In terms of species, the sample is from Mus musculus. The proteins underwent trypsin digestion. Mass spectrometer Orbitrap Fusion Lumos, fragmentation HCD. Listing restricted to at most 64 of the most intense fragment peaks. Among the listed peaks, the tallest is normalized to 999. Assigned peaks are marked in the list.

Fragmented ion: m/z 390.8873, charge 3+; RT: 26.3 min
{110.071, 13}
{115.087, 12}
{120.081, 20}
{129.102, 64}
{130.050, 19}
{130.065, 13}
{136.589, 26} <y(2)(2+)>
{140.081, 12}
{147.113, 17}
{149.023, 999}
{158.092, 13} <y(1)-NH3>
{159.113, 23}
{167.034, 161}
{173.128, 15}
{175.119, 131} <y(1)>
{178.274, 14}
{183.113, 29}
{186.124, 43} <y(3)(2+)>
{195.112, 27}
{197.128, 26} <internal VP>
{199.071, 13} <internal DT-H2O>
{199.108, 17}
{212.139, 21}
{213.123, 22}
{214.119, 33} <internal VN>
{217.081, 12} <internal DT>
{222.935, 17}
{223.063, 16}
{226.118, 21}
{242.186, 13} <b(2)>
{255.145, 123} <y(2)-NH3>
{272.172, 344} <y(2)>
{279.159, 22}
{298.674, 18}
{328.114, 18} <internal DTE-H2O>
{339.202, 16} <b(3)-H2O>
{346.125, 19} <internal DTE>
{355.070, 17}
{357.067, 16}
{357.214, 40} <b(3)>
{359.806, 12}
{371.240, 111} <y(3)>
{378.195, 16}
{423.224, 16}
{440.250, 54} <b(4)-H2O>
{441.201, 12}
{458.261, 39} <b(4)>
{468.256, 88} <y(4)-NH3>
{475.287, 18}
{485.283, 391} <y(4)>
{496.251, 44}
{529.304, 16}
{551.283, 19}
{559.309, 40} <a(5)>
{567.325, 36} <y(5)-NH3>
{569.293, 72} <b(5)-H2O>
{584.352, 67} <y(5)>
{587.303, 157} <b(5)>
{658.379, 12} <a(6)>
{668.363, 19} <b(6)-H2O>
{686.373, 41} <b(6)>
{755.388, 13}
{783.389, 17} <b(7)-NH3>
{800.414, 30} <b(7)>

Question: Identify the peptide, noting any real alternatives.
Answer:
1) KLDTEVNVPR, probability 0.99

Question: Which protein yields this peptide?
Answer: Proliferation marker protein Ki-67 (Mki67, E9PVX6), residues 2491 to 2500.

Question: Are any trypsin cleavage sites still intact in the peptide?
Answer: The enzyme failed to cut after K1, giving a count of 1.

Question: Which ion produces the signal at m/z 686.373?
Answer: m/z 686.373 is identified as b(6), representing the first 6 residues (KLDTEV), charge 1+.